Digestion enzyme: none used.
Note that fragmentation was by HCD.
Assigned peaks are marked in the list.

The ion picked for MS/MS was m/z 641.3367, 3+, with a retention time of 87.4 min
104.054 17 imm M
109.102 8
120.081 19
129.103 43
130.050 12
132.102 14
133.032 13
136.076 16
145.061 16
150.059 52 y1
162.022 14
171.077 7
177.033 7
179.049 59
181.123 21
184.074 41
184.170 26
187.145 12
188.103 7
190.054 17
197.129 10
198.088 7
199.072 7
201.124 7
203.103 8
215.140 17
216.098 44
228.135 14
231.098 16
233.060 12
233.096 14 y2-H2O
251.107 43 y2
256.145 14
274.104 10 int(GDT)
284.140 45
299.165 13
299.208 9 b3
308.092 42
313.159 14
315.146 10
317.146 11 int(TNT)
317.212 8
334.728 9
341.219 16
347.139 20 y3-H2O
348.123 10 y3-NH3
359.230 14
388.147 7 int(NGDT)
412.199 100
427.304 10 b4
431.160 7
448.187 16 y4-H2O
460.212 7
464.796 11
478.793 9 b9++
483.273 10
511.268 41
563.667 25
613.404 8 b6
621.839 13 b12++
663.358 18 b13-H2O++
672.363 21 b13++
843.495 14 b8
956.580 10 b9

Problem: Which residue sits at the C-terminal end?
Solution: It is methionine (M).

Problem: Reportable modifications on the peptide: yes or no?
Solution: Modifications to report: none.

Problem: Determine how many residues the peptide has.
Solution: The peptide is 18 residues long.

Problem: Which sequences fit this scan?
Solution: KGIKSVTELNGDTITNTM - 99%